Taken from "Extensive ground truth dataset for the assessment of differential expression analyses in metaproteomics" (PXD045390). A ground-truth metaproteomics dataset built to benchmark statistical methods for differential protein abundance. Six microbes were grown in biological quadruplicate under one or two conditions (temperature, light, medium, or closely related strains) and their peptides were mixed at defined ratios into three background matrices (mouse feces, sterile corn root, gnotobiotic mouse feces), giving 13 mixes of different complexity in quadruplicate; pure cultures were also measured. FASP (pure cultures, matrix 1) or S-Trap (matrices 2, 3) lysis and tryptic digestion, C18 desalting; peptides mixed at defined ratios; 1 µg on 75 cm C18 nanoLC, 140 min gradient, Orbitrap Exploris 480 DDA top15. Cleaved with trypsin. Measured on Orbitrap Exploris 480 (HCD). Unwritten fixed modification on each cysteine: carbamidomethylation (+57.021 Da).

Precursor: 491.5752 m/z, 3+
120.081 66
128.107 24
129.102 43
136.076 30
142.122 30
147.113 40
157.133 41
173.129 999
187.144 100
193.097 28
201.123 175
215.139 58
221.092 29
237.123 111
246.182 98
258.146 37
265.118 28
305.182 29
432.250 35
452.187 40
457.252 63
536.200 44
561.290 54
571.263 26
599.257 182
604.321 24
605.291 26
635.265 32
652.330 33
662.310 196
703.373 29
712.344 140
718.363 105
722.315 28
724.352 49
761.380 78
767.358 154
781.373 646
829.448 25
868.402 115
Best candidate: HAGGEFLVGDGQTGK - 0.99
Mods: none | Molecular formula: C63H97N19O22 | Theoretical neutral mass: 1471.7056 Da | Error: -1.2 ppm | Cleavages seen: 7 of 14 | Residues the ladder does not order: H1-E5, D10-Q12, T13-G14
Interpreted peaks:
* 147.11 = y1+
* 305.18 = y3+
* 605.29 = y6+
* 662.31 = y7+
* 761.38 = y8+
* 452.19 = b5+
* 599.26 = b6+
* 712.34 = b7+
* 129.10 = y1-H2O+
* 237.12 = y5-NH3++
* 571.26 = a6+
* 120.08 = imm F